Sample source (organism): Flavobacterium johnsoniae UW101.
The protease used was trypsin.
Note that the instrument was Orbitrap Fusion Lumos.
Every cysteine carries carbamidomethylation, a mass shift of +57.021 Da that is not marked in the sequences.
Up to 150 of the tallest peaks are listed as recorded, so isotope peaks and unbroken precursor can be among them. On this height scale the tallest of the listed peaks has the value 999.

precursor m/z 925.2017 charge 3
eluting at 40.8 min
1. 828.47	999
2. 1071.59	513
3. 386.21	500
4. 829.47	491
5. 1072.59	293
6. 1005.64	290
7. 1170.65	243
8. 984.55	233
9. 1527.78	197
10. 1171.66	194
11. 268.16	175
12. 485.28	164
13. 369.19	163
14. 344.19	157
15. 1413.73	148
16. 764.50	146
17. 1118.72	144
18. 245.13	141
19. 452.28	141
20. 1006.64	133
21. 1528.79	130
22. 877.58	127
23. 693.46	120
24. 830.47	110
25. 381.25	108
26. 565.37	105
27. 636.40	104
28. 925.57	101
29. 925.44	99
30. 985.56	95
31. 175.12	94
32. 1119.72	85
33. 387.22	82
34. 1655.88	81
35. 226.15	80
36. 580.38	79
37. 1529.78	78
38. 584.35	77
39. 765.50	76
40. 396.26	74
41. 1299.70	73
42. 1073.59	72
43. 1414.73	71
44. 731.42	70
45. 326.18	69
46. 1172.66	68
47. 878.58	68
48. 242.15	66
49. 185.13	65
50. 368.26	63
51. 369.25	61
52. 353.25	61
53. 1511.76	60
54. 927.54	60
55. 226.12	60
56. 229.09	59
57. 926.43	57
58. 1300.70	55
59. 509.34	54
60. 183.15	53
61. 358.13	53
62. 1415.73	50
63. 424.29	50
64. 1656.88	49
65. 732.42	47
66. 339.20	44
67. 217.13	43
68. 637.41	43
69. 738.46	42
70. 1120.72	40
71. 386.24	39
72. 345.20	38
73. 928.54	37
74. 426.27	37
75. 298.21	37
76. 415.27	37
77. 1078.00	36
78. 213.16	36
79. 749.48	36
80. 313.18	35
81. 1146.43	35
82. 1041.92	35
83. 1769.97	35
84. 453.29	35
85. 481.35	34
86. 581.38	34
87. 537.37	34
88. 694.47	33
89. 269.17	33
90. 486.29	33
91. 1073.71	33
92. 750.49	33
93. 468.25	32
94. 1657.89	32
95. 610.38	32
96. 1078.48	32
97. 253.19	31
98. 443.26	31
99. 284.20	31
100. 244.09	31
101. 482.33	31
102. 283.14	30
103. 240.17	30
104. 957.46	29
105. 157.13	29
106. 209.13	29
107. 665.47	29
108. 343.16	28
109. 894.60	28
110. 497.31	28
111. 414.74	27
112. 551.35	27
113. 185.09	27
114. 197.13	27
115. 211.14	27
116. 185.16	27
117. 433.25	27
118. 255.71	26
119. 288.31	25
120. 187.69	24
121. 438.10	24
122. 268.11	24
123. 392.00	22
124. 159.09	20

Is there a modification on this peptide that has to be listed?
None.

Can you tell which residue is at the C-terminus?
Arginine, i.e. R.

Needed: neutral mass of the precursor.
(m/z − 1.00728) × 3 = 2772.583 Da.

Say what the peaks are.
175.12 y1, 386.21 y4, 485.28 y5, 584.35 y6, 731.42 y7, 828.47 y8, 414.74 y8^2+, 927.54 y9, 984.55 y10, 1071.59 y11, 1170.65 y12, 1299.70 y13, 1413.73 y14, 1527.78 y15, 1655.88 y16, 226.15 b2, 396.26 b4, 509.34 b5, 580.38 b6, 693.46 b7, 764.50 b8, 877.58 b9, 1005.64 b10, 1118.72 b11, 369.19 y4-NH3, 468.25 y5-NH3, 209.13 b2-NH3, 551.35 b11-NH3^2+, 368.26 a4, 481.35 a5, 665.47 a7, 157.13 LA-CO internal, 185.13 LA internal, 197.13 VP internal, 217.13 PF-CO internal, 229.09 NN internal, 242.15 LQ internal, 244.09 NE internal, 245.13 PF internal, 268.16 PGI internal, 284.20 GIL internal, 298.21 ILA internal, 313.18 ALQ internal, 343.16 NEV internal, 344.19 VPF internal, 358.13 NNE internal, 369.25 LALA internal, 381.25 PGIL internal, 426.27 LALQ internal, 443.26 VPFV internal, 452.28 PGILA internal, 565.37 PGILAL internal, 269.17 PGI internal isotope, 345.20 VPF internal isotope, 387.22 y4 isotope, 453.29 PGILA internal isotope, 486.29 y5 isotope, 581.38 b6 isotope, 694.47 b7 isotope, 732.42 y7 isotope, 765.50 b8 isotope, 829.47 y8 isotope, 830.47 y8 2nd isotope, 878.58 b9 isotope, 928.54 y9 isotope, 985.56 y10 isotope, 1006.64 b10 isotope, 1072.59 y11 isotope, 1073.59 y11 2nd isotope, 1119.72 b11 isotope, 1120.72 b11 2nd isotope, 1171.66 y12 isotope, 1172.66 y12 2nd isotope, 1300.70 y13 isotope, 1414.73 y14 isotope, 1415.73 y14 2nd isotope, 1528.79 y15 isotope, 1529.78 y15 2nd isotope, 1656.88 y16 isotope, 1657.89 y16 2nd isotope

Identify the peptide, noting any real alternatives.
* KPGILALALQIKNNEVSGVPFVVPGGR - 99%

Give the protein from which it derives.
Candidate alpha,alpha-trehalase Glycoside hydrolase family 37 (Fjoh_1262, A5FKH1), residues 167 to 193.

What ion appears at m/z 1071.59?
The peak at m/z 1071.59 belongs to y11, i.e. the last 11 residues (SGVPFVVPGGR), charge 1+.